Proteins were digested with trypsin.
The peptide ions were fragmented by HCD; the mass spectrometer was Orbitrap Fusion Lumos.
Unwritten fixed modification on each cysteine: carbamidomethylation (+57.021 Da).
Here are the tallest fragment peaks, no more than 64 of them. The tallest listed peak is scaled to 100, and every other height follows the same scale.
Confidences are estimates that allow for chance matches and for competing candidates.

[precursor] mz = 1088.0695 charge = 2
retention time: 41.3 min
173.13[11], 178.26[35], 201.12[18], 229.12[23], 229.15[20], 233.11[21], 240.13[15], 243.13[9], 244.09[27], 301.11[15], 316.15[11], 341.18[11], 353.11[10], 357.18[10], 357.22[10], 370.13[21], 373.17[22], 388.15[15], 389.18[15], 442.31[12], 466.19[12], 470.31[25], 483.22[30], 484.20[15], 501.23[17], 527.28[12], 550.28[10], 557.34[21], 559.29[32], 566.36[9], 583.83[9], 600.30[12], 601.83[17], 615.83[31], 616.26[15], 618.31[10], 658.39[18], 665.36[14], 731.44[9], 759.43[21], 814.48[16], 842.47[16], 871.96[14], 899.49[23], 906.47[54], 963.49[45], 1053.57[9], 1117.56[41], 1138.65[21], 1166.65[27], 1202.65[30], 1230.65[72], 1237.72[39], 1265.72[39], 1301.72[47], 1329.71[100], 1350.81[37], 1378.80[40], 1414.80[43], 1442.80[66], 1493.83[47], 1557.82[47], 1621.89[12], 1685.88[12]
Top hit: RVTLSTTM(+15.99)GPGLVIDQGSLDV
Probability: 0.99
Chemical formula: C92H159N25O33S | Theoretical neutral mass: 2174.1253 Da | Matched intensity: 75% | Backbone bonds with an ion: 15 of 20 | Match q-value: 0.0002 | Neutral mass: 2174.124 Da | Residues the ladder does not order: R1-T3, P10-G11, S18-L19, D20-V21
Peak annotations: b13 1329.71, b12 1230.65, b14 1442.80, b8 906.47, b15-CH4SO 1493.83, b15 1557.82, a13 1301.72, b9 963.49, a14 1414.80, b11 1117.56, b14-CH4SO 1378.80, b13-CH4SO 1265.72, b11++ 559.29, b12++ 615.83, a12 1202.65, int DQ 244.09, b12-CH4SO 1166.65, b4 470.31, int ID 229.12, b9-CH4SO 899.49, int GSLD 373.17, y2 233.11, b7 759.43, b5 557.34, int VT 201.12, b6 658.39, b8-CH4SO 842.47, int DQGS 388.15, int DQG 301.11, b13++ 665.36, b17++ 871.96, a4 442.31, b16 1685.88, y6-H2O 600.30, b16-CH4SO 1621.89, int VT-CO 173.13, int SLD 316.15, b3 357.22, y6 618.31, b11-H2O++ 550.28, int IDQ 357.18, b11-CH4SO 1053.57, a7 731.44